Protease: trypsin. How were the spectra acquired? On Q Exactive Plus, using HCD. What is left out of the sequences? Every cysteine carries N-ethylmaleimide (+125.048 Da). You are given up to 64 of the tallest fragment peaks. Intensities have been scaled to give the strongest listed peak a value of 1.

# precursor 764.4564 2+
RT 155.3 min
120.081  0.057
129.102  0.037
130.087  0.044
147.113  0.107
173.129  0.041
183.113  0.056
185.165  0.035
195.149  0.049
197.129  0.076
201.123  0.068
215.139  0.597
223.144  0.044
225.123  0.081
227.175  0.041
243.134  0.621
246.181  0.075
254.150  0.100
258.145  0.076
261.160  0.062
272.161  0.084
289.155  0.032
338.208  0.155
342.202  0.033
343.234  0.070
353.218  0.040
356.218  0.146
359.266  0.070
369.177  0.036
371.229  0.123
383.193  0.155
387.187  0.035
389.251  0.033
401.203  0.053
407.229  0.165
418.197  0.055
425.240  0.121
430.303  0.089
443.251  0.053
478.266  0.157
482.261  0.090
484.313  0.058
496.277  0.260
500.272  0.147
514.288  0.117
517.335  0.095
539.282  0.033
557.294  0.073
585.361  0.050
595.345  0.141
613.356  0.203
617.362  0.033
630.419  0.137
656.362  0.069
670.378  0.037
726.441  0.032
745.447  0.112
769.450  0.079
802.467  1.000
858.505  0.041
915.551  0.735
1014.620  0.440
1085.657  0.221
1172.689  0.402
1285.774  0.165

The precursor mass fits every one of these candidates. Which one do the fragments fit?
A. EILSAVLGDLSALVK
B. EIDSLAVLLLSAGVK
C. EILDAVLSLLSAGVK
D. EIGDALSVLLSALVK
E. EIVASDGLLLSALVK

A, which is EILSAVLGDLSALVK.

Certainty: very strong
Ion assignments: 147.113 = y1+, 246.181 = y2+, 359.266 = y3+, 430.303 = y4+, 517.335 = y5+, 630.419 = y6+, 745.447 = y7+, 802.467 = y8+, 915.551 = y9+, 1014.620 = y10+, 1085.657 = y11+, 1172.689 = y12+, 1285.774 = y13+, 243.134 = b2+, 356.218 = b3+, 443.251 = b4+, 514.288 = b5+, 613.356 = b6+, 726.441 = b7+, 129.102 = y1-H2O+, 130.087 = y1-NH3+, 225.123 = b2-H2O+, 338.208 = b3-H2O+, 425.240 = b4-H2O+, 496.277 = b5-H2O+, 595.345 = b6-H2O+, 215.139 = a2+, 585.361 = a6+, 173.129 = internal-LS-CO, 183.113 = internal-LS-H2O, 201.123 = internal-LS, 227.175 = internal-IL, 254.150 = internal-LSA-H2O, 258.145 = internal-SAV, 272.161 = internal-LSA, 371.229 = internal-LSAV, 387.187 = internal-DLSA